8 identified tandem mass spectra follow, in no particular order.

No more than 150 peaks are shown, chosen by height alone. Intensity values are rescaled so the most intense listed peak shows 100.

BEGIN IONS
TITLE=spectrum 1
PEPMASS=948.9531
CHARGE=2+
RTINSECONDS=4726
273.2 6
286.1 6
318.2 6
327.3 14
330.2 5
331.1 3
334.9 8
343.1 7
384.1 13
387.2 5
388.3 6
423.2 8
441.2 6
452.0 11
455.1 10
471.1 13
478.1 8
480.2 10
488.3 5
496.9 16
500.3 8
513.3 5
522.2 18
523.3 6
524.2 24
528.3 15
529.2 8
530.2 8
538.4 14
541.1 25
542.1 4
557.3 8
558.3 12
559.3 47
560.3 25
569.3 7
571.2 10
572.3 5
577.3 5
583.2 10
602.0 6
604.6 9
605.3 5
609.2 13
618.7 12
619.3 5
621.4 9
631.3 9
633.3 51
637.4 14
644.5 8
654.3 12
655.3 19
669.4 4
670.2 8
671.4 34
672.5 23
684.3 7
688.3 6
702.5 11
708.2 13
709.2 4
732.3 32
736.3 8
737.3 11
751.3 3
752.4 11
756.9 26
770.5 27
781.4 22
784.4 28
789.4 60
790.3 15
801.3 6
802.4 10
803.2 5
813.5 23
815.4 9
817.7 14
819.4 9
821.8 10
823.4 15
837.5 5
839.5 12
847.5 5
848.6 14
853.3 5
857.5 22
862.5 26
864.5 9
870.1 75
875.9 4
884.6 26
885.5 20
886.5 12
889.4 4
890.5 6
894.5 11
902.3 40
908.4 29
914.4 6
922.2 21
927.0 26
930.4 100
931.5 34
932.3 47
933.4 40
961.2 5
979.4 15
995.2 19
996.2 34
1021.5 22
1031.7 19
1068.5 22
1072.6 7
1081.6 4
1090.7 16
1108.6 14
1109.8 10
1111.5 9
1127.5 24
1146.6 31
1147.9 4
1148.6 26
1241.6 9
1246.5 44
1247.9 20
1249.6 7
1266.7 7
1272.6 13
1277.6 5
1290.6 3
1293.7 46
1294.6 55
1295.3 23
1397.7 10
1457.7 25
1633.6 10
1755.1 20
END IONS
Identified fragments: y6 (633.3); y7 (732.3); y8 (789.4); y9 (902.3); y9++ (452.0); y10 (1031.7); y11 (1146.6); y12 (1293.7); y17++ (870.1); b4 (273.2); b6 (441.2); b8 (751.3); b11 (1108.6); y5-H2O (558.3); y5-NH3 (559.3); b6-H2O (423.2); b13-H2O (1246.5); y8 iso1 (790.3)
Peptide call: SAGGPAYFDEIGVGQDSVK
Estimated confidence: 90%
Backbone bonds with an ion: 10 of 18

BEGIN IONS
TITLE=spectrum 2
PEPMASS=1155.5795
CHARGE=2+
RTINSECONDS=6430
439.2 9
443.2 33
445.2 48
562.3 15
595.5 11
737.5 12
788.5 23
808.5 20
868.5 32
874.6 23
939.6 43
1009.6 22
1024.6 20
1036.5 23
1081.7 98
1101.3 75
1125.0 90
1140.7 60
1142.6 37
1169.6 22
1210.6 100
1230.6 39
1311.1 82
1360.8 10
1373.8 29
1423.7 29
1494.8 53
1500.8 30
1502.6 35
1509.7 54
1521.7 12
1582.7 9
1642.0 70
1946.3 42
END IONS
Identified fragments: y6 (737.5); y7 (808.5); y9 (1024.6); y10 (1081.7); y11 (1210.6); y13 (1423.7); y14 (1494.8); y15 (1642.0); b13 (1373.8); b14 (1502.6); a7 (788.5)
Peptide call: IDLVDLM(+15.99)ANVEGSEAVYQTVK
Estimated confidence: 90%
Backbone bonds with an ion: 9 of 20

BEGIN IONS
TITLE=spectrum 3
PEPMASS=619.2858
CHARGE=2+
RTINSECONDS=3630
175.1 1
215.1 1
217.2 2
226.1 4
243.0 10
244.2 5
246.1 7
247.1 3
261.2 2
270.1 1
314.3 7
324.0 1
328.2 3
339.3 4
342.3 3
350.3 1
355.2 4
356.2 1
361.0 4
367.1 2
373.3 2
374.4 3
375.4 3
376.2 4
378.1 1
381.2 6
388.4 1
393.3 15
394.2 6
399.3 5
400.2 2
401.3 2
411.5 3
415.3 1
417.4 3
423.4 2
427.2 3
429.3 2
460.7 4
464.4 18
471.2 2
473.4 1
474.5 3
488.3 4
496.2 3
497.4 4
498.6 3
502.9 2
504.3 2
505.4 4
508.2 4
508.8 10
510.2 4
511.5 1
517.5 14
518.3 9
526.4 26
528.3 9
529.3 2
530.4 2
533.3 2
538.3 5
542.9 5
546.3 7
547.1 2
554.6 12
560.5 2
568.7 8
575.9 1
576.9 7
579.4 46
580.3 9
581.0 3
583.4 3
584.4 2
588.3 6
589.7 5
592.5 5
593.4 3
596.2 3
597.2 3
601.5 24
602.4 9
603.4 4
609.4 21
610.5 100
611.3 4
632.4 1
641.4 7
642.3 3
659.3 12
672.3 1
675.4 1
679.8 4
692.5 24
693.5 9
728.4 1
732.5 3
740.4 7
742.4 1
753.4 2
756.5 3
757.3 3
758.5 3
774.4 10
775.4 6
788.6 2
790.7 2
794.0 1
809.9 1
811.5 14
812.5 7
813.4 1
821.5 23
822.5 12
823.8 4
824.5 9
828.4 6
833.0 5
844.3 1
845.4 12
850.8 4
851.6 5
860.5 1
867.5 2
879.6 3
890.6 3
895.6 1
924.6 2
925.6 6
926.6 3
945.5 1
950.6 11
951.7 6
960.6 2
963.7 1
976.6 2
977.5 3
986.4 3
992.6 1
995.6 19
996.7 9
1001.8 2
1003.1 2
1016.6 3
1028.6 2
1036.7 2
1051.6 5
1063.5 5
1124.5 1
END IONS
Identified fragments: y3 (393.3); y4 (464.4); y5 (579.4); y6 (692.5); y7 (821.5); y8 (950.6); y9 (1051.6); y9++ (526.4); b4 (417.4); b5 (546.3); b6 (659.3); b7 (774.4); b8 (845.4); b10 (1063.5); y9-H2O++ (517.5); b4-H2O (399.3); b5-H2O (528.3); b6-H2O (641.4); b7-H2O (756.5); p-H2O++ (610.5); b5-H2O iso1 (529.3); y5 iso1 (580.3); b6-H2O iso1 (642.3); y6 iso1 (693.5); b7 iso1 (775.4); y7 iso1 (822.5); y8 iso1 (951.7)
Peptide call: ADTEELDAFAR
Estimated confidence: 99%
Backbone bonds with an ion: 8 of 10

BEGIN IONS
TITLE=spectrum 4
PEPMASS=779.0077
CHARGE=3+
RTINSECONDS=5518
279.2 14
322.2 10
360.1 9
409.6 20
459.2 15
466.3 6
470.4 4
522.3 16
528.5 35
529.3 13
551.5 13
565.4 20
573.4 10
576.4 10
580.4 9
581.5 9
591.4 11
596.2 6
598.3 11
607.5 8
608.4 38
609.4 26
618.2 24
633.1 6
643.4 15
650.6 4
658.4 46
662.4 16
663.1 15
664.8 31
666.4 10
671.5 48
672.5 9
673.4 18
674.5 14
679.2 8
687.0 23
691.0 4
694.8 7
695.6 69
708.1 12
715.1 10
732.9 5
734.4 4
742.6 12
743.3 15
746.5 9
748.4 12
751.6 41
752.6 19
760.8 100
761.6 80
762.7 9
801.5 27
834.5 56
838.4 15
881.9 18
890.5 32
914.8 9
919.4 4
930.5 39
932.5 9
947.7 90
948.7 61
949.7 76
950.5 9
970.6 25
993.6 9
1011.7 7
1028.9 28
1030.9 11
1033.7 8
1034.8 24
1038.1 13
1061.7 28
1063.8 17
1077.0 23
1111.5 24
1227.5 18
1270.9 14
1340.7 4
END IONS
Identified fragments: y5 (643.4); y5++ (322.2); y7 (919.4); y11++ (694.8); y12++ (751.6); b5 (576.4); b8 (834.5); b9 (947.7); b11++ (580.4); b16++ (890.5); b4-H2O (459.2); b9 iso1 (948.7)
Peptide call: EFAEVSGNLPDEQEM(+15.99)SFFDK
Estimated confidence: 90%
Backbone bonds with an ion: 7 of 19

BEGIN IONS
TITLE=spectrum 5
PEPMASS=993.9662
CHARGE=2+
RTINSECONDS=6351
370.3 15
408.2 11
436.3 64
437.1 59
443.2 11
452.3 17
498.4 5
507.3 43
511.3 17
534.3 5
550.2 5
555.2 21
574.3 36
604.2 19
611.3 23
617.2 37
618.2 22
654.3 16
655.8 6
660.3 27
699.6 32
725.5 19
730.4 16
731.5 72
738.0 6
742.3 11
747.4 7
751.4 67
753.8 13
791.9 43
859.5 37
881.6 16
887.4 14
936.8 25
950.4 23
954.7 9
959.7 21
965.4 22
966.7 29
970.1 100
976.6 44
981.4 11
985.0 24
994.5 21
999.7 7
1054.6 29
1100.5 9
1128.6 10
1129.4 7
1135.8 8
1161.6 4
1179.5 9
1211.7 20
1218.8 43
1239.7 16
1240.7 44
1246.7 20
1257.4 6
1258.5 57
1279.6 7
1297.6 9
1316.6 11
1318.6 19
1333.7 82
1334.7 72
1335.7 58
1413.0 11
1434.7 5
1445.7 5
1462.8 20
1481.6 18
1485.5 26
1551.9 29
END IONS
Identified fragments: y5 (617.2); y6 (730.4); y7 (859.5); y10 (1246.7); y11 (1333.7); y13 (1551.9); y15++ (881.6); b4 (436.3); b5 (507.3); b6 (654.3); b9 (999.7); b10 (1128.6); b11 (1257.4); y3-H2O (370.3); y11-NH3 (1316.6); y12-H2O (1462.8); b9-H2O (981.4); a4 (408.2); y9-NH3 or a10 (1100.5); p-H2O++ (985.0); y11 iso1 (1334.7)
Peptide call: (-17.03)-QNPIAFSEEEEINDQLK
Estimated confidence: 99%
Backbone bonds with an ion: 9 of 16

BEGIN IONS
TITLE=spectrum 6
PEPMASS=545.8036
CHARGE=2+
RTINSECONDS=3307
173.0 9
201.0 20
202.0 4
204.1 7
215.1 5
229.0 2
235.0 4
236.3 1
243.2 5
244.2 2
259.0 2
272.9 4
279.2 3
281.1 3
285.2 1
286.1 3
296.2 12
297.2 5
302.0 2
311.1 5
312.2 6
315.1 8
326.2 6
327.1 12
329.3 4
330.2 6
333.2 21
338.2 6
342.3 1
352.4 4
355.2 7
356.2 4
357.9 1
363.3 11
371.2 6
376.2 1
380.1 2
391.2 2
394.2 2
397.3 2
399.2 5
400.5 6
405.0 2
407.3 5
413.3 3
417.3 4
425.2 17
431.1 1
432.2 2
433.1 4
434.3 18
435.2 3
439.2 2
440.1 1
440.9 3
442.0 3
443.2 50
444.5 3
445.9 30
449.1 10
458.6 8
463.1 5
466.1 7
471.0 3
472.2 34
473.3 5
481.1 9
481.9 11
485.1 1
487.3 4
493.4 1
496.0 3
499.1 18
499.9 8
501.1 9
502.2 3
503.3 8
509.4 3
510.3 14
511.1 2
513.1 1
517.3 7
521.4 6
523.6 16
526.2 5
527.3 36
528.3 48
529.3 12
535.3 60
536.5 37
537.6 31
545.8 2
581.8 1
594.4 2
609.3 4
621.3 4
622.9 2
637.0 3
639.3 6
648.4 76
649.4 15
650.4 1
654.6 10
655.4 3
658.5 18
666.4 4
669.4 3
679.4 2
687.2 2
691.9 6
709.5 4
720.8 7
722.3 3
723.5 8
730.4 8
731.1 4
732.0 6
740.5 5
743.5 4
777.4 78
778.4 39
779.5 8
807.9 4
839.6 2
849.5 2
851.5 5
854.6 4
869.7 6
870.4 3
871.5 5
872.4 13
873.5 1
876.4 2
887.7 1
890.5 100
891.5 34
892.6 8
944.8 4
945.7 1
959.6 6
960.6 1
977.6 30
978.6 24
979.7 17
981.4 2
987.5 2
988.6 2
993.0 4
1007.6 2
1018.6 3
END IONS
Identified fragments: y2 (204.1); y3 (333.2); y4 (434.3); y5 (535.3); y6 (648.4); y7 (777.4); y8 (890.5); y8++ (445.9); y9 (977.6); b2 (201.0); b4 (443.2); y3-H2O (315.1); y5-H2O (517.3); y8-H2O (872.4); b3-H2O (296.2); b4-H2O (425.2); b7-H2O (740.5); a2 (173.0); y4 iso1 (435.2); y6 iso1 (649.4); y7 iso1 (778.4); y8 iso1 (891.5); y9 iso1 (978.6)
Peptide call: ISIELTTEGK
Estimated confidence: 99%
Backbone bonds with an ion: 8 of 9

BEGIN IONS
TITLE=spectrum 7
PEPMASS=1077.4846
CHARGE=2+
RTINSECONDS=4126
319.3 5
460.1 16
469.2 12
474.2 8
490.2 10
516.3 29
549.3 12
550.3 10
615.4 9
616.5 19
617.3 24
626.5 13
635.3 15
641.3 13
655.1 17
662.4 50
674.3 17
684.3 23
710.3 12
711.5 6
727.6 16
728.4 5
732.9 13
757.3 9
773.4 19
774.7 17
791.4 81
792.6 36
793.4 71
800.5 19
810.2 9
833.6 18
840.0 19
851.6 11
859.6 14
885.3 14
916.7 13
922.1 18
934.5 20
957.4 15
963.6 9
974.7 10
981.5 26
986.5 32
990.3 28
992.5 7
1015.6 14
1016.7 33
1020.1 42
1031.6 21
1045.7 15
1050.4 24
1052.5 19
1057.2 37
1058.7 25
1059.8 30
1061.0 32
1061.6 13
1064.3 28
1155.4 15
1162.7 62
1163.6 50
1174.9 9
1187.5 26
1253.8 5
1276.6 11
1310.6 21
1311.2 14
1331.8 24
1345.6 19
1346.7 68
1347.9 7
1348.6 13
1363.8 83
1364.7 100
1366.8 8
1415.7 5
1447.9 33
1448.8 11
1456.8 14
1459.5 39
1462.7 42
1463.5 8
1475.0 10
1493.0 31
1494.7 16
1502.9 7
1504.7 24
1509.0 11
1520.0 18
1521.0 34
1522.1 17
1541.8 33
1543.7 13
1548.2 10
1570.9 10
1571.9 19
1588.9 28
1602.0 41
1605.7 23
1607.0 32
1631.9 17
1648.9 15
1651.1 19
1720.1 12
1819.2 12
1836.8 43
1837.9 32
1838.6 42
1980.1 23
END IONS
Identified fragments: y3 (319.3); y5 (549.3); y6 (662.4); y11 (1162.7); y12 (1276.6); y14 (1462.7); y15 (1520.0); y16 (1648.9); y17 (1720.1); b6 (635.3); b10 (992.5); b15 (1493.0); b16 (1605.7); b20 (1980.1); y10-NH3 (1058.7); y15-NH3 (1502.9); y16-NH3 (1631.9); b6-H2O (617.3); b7-H2O (674.3); b10-H2O (974.7); b11-H2O (1061.6); b16-NH3 (1588.9); b8-H2O or y7-H2O (773.4); y7 or b8 (791.4); b14-H2O or y13-H2O (1345.6); b14-NH3 or y13-NH3 (1346.7); y13 or b14 (1363.8); y11 iso1 (1163.6)
Peptide call: GTEFAEGVSNSNGIEIDDGSR
Estimated confidence: 99%
Backbone bonds with an ion: 10 of 20

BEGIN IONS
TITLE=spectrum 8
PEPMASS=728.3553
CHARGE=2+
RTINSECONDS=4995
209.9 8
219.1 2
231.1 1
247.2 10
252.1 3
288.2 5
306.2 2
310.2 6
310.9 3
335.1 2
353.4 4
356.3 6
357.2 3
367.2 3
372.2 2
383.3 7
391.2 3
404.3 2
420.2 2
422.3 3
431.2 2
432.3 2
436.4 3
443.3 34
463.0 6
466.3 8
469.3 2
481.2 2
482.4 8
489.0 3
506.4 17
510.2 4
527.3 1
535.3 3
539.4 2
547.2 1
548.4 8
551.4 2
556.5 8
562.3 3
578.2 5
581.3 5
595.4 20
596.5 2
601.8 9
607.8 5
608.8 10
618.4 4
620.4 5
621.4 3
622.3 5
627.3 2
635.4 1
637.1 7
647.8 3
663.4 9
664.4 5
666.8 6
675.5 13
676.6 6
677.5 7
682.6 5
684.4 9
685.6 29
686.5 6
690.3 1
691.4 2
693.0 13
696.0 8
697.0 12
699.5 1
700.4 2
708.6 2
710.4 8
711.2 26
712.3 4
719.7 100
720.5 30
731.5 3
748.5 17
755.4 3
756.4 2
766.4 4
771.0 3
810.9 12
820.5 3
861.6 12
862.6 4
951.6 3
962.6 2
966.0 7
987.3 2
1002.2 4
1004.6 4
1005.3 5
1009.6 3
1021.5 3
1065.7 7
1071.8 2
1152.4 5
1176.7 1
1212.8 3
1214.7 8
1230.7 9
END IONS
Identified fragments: y2 (288.2); y4 (506.4); y5 (620.4); y6 (748.5); y7 (861.6); y9 (1065.7); y10 (1212.8); b3 (391.2); b5 (595.4); b9 (1021.5); y6-NH3 (731.5); b5-NH3 (578.2); b6-NH3 (691.4); p-H2O++ (719.7); b5 iso1 (596.5); y7 iso1 (862.6)
Peptide call: QDFGM(+15.99)IQNAFIR
Estimated confidence: 99%
Backbone bonds with an ion: 8 of 11

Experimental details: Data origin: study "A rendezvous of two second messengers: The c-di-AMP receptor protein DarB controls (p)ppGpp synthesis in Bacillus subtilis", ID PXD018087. Sample source (organism): Bacillus subtilis subsp. subtilis str. 168. Sample details: strain: 168; material: affinity pull-down eluate; extract: SDS-PAGE gel band, in-gel trypsin digest. Proteins were subjected to digestion with trypsin. Peptide fragmentation: CID. Fragment masses are of low resolution, good to about 0.5 m/z.